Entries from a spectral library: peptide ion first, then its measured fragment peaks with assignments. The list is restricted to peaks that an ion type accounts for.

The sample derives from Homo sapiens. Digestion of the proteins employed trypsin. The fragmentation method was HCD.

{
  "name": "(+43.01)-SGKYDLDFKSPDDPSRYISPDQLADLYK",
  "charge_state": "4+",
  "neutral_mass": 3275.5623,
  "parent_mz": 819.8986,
  "MZ": [120.081, 129.102, 130.086, 136.076, 147.113, 186.124, 213.087, 229.119, 276.171, 310.176, 328.114, 415.145, 423.260, 479.223, 507.210, 531.776, 538.289, 594.252, 609.326, 640.294, 698.346, 722.408, 756.335, 822.363, 850.470, 883.459, 926.431, 940.972, 969.432, 987.813, 998.491, 1047.013, 1062.550, 1090.529, 1149.581],
  "relInt": [0.13, 1.00, 0.07, 0.20, 0.17, 0.20, 0.05, 0.05, 0.16, 0.20, 0.06, 0.05, 0.14, 0.05, 0.06, 0.07, 0.07, 0.09, 0.09, 0.06, 0.05, 0.05, 0.05, 0.15, 0.05, 0.40, 0.09, 0.12, 0.05, 0.08, 0.06, 0.43, 0.07, 0.36, 0.06],
  "annotation": ["immonium F", "y1-H2O", "y1-NH3", "immonium Y", "y1", "internal-GK", "internal-PD", "internal-DL", "internal-FK", "y2", "internal-PDD", "internal-SPDD", "y3", "b4", "internal-YDLD", "y9++", "y4", "b5", "y5", "internal-PDQLAD", "y18+++", "y6", "b13++", "b7", "y7", "y15++", "b16++", "y16++", "b8", "y25+++", "y17++", "y18++", "y9", "y19++", "y10"]
}
ID confidence: 0.99

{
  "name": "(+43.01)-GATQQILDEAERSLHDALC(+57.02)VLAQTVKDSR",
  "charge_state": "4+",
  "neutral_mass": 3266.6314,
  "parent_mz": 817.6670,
  "MZ": [172.072, 212.103, 230.114, 245.125, 255.109, 257.124, 262.151, 273.119, 358.174, 377.178, 383.167, 401.178, 452.746, 505.273, 529.236, 604.341, 705.390, 833.448, 838.416, 856.939, 876.113, 904.485, 913.807, 956.491, 1017.569, 1116.637, 1276.668, 1313.667, 1389.753, 1575.815],
  "relInt": [0.41, 0.18, 0.32, 0.16, 0.36, 0.19, 1.00, 0.40, 0.16, 0.12, 0.18, 0.14, 0.10, 0.17, 0.22, 0.23, 0.40, 0.44, 0.16, 0.11, 0.35, 0.88, 0.24, 0.32, 0.56, 0.25, 0.39, 0.16, 0.11, 0.10],
  "annotation": ["b2", "internal-TQ-H2O", "internal-TQ", "a3", "b3-H2O", "internal-QQ", "y2", "b3", "internal-TQQ", "y3", "b4-H2O", "b4", "y8++", "y4", "b5", "y5", "y6", "y7", "y22+++", "y15++", "y23+++", "y8", "y24+++", "y25+++", "y9", "y10", "y11", "y23++", "y12", "y14"]
}
ID confidence: 0.99